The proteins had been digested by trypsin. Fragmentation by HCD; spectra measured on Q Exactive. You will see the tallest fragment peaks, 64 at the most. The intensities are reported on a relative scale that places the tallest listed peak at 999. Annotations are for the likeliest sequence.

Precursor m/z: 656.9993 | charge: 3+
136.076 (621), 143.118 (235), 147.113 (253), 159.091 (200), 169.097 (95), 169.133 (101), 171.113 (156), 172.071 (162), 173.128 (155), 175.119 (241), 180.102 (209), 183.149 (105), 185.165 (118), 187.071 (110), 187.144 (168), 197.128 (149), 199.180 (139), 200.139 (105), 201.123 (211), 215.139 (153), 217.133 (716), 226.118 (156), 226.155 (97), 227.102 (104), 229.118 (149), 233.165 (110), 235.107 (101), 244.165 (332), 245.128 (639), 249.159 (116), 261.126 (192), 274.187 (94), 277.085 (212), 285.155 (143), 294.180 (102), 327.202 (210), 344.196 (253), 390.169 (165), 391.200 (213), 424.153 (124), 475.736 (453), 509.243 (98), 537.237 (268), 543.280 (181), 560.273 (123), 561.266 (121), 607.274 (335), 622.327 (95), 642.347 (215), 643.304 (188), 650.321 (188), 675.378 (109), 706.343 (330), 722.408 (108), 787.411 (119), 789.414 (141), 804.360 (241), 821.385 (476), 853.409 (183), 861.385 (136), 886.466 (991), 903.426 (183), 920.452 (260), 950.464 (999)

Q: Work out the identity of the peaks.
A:
147.11 → y1
197.13 → b2-CH4SO
226.16 → y2-H2O
244.17 → y2
261.13 → b2
285.16 → int(LGN)
327.20 → y3-CH4SO
344.20 → int(VPF)
390.17 → b3
391.20 → y3
424.15 → int(M[Oxidation]EF)
475.74 → y8++
509.24 → a4
537.24 → b4
543.28 → y5-CH4SO
560.27 → int(PFVSE)
607.27 → y5
622.33 → a5
642.35 → y6-CH4SO
650.32 → b5
706.34 → y6
789.41 → y7-CH4SO
804.36 → b7-NH3
821.39 → b7
853.41 → y7
886.47 → y8-CH4SO
903.43 → b8-NH3
920.45 → b8
950.46 → y8

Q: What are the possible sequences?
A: LM[Oxidation]EFLGNVVPFVSEM[Oxidation]PK 99%

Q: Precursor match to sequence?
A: Error +1.2 ppm vs. calculated m/z 656.9985.

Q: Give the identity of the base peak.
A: Ion y8 is the peak at m/z 950.464: the last 8 residues (PFVSEMPK), charge 1+.